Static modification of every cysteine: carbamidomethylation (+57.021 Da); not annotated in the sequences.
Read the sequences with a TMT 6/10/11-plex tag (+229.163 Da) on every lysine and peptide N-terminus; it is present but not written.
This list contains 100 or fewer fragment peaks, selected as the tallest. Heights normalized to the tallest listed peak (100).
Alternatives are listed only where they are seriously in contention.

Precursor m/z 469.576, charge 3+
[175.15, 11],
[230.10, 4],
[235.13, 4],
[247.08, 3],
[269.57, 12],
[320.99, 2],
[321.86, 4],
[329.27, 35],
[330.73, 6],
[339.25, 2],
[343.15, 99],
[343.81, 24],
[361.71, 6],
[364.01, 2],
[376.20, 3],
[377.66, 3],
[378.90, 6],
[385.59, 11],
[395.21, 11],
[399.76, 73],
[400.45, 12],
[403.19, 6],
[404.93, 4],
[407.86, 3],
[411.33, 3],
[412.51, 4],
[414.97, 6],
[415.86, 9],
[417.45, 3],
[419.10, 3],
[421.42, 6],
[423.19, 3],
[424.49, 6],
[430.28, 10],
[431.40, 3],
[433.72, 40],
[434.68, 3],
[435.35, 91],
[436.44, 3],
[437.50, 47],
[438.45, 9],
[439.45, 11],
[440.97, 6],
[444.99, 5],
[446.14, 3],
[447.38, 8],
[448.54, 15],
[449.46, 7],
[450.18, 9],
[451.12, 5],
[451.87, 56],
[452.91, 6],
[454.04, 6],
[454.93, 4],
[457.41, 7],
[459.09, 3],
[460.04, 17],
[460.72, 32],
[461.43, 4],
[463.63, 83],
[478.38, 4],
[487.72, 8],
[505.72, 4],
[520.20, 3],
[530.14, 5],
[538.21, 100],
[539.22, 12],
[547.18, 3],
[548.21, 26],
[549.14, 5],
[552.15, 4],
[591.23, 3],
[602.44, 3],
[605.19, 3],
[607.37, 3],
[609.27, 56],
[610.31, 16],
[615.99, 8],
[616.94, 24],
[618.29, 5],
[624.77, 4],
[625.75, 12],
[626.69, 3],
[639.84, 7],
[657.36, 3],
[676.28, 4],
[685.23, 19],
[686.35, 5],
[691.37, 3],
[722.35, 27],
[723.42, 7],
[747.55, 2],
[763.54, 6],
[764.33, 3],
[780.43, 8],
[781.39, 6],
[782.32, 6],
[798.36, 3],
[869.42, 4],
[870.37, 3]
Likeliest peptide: CSAHLAPHER (99%)
Modifications: only the fixed ones | Calculated monoisotopic mass: 1405.7088 Da | Matched intensity: 52% | Bonds covered: 5 of 9 | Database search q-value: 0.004 | Taxon: Rattus norvegicus | Measured neutral mass: 1405.706 Da | Cleavage: one end was not made by the enzyme
Ions assigned:
y1	175.15
y4	538.21
y4++	269.57
y5	609.27
y6	722.35
y7++	430.28
b3	548.21
b4	685.23
b4++	343.15
b5	798.36
b5++	399.76
b6	869.42
b6++	435.35
b9++	616.94
y3-H2O	423.19
precursor-H2O+++	463.63
y4 M+1	539.22
b3 M+1	549.14
y5 M+1	610.31
b4 M+1	686.35
y6 M+1	723.42
b6 M+1	870.37

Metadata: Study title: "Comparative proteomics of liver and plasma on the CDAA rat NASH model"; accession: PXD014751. The sample is from Rattus norvegicus. Conditions of this sample: strain: Han Wistar (RjHan:WI); time: 12 weeks on diet; diet: CDAA and CSAA animals mixed in one TMT plex. The protease used was trypsin. These are CID spectra acquired on Orbitrap Fusion Lumos. MS2 resolution: low (0.5 m/z tolerance).